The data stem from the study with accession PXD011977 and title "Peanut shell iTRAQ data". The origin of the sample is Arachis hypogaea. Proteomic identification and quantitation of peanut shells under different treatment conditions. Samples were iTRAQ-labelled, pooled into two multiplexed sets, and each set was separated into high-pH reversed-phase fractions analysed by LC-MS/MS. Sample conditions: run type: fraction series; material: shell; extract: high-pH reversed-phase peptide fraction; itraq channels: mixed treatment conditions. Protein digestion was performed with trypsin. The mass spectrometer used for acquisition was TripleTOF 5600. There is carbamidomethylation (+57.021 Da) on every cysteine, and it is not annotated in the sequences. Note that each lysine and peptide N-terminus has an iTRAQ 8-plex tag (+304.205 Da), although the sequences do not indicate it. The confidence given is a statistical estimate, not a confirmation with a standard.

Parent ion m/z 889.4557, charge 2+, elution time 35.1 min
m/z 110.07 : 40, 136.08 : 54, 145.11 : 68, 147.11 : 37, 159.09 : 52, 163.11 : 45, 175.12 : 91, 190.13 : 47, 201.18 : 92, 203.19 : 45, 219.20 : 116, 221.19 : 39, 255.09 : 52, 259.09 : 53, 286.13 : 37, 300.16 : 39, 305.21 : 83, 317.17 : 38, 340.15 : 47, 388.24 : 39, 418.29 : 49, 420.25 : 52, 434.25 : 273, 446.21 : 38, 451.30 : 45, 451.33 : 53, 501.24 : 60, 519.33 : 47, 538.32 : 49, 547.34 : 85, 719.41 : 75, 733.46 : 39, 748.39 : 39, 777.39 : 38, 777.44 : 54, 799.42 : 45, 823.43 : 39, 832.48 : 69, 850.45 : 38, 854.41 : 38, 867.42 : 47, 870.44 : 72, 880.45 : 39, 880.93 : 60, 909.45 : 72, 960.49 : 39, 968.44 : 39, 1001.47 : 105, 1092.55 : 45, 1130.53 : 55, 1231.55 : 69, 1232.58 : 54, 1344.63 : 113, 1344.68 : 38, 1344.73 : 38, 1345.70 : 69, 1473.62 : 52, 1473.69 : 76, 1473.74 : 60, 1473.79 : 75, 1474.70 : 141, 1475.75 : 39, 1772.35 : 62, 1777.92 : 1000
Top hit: ELTEMAQAVYYR
P(correct): 0.99
Theoretical neutral mass: 1776.9023 Da; Precursor mass error: -3.1 ppm; Share of listed intensity explained: 25%; Bond coverage: 8 of 11; Precursor neutral mass: 1776.897 Da; Residues whose order the peaks leave open: Q7-V9
Matched peaks: {"b1": 434.25, "y8": 1001.47, "y1": 175.12, "b2": 547.34, "tag ion": 305.21, "y7": 870.44, "y10": 1231.55, "p-NH3²⁺": 880.93, "y3": 501.24, "y9": 1130.53, "Y immonium": 136.08, "b4": 777.44, "y6": 799.42, "p-H2O²⁺": 880.45, "y11": 1344.68}